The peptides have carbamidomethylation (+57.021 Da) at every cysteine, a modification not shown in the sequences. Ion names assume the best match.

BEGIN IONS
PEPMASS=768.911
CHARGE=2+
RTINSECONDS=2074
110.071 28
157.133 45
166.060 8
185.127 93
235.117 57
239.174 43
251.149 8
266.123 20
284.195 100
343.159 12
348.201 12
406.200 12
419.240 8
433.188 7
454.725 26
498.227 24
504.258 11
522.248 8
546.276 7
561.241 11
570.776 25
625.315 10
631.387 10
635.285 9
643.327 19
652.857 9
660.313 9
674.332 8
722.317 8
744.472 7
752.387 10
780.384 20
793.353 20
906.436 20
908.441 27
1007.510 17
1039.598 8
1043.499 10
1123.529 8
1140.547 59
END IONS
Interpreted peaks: {"y4": 498.227, "y5": 635.285, "y6": 722.317, "y7": 793.353, "y8": 906.436, "y9": 1043.499, "y9++": 522.248, "y10": 1140.547, "y10++": 570.776, "b2": 185.127, "b3": 284.195, "b6": 631.387, "b7": 744.472, "b10": 1039.598, "b12++": 652.857, "y3-H2O": 343.159, "y10-NH3": 1123.529, "a2": 157.133, "internal-PH": 235.117, "internal-HI": 251.149, "internal-HQ": 266.123, "internal-LPH": 348.201, "internal-PHIA": 419.240, "internal-ASHH": 433.188, "internal-PHIASH": 643.327, "imm(H)": 110.071}
Peptide call: ALVLPHIASHHQVD - very high, 99%
PTMs: none
Molecular formula: C69H109N21O19
Theoretical neutral mass: 1535.8209 Da
Bonds covered: 10 of 13

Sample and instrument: Derived from Homo sapiens. Ions fragmented via HCD.